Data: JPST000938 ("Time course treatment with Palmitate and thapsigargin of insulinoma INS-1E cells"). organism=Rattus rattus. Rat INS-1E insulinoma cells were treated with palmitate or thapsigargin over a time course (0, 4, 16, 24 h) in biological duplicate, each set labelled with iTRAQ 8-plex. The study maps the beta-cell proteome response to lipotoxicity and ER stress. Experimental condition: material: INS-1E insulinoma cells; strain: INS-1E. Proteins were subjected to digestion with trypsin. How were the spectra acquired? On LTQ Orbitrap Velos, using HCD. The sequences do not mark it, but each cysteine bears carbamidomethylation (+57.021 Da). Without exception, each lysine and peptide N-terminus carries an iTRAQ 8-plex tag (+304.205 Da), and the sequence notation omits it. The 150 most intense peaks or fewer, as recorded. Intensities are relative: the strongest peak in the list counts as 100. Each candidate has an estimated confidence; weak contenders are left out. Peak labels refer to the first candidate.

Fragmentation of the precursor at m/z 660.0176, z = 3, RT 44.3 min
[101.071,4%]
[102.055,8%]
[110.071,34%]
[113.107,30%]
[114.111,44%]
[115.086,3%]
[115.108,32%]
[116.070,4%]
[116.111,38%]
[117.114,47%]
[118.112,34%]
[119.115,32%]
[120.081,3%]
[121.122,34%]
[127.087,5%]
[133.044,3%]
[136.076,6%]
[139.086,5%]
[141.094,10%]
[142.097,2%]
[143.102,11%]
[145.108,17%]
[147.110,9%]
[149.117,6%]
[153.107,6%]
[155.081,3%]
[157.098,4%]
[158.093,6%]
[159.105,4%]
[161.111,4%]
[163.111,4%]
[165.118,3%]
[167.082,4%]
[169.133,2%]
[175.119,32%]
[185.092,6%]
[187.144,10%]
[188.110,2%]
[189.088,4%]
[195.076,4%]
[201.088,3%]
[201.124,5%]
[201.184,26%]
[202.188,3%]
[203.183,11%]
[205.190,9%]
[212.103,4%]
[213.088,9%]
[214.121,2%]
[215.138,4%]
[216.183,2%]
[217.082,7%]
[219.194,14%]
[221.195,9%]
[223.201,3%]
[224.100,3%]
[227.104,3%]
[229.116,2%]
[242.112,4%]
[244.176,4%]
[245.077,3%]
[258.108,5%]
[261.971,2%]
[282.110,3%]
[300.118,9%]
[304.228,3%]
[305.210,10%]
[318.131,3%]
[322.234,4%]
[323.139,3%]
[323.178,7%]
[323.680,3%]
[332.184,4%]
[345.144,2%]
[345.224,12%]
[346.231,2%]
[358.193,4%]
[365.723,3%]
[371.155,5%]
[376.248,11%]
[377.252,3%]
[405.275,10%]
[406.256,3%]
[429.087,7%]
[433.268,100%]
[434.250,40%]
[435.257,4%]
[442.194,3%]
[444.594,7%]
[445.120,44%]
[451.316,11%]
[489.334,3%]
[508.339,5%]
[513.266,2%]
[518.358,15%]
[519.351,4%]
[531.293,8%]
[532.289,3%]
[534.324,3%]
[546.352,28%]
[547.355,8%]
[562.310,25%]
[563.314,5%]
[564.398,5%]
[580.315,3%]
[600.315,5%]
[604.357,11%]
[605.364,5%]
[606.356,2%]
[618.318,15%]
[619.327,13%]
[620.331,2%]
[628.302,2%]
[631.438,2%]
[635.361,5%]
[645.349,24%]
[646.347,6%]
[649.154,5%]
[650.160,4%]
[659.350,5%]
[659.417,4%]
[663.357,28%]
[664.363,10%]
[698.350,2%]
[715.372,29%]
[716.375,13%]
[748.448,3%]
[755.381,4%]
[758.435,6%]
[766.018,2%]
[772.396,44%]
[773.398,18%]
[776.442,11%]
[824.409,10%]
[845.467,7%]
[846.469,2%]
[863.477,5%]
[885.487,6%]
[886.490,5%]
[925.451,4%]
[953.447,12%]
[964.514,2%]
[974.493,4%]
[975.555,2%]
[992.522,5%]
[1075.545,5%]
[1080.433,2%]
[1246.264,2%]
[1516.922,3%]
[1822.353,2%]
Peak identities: 175.119: y1 +R, 345.224: y3 +AV, 531.293: y5 +GE, 618.318: y6 +S, 715.372: y7 +P, 358.193: y7++, 772.396: y8 +G, 885.487: y9 +L, 434.250: b1 +E, 562.310: b2 +Q, 663.357: b3 +T, 776.442: b4 +I, 863.477: b5 +S, 992.522: b6 +E, 158.093: y1-NH3, 513.266: y5-H2O, 600.315: y6-H2O, 698.350: y7-NH3, 755.381: y8-NH3, 645.349: b3-H2O, 758.435: b4-H2O, 845.467: b5-H2O, 974.493: b6-H2O, 1075.545: b7-H2O, 406.256: a1, 534.324: a2, 635.361: a3, 748.448: a4, 964.514: a6, 224.100: int GPS-H2O, 242.112: int GPS, 258.108: int GEA, 300.118: int SET-H2O, 318.131: int SET, 345.144: int SGEA, 371.155: int PSGE, 442.194: int PSGEA, 101.071: Imm-Q, 102.055: Imm-E, 305.210: tag ion, 113.107: reporter, 114.111: reporter, 115.108: reporter, 116.111: reporter, 117.114: reporter, 118.112: reporter, 119.115: reporter, 121.122: reporter, 346.231: y3 isotope, 435.257: b1 isotope, 532.289: y5 isotope, 563.314: b2 isotope, 646.347: b3-H2O isotope, 664.363: b3 isotope, 716.375: y7 isotope, 773.398: y8 isotope, 846.469: b5-H2O isotope, 886.490: y9 isotope
Proposed peptide: EQTISETLGPSGEAVR
Probability correct: 99%
Elemental formula: C76[13C]7H140N23[15N]O31
Matched intensity: 52%
Cleavages seen: 13 of 15
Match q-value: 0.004
Observed mass: 1977.031 Da
Order not fixed by the main ion series: G12-E13, A14-V15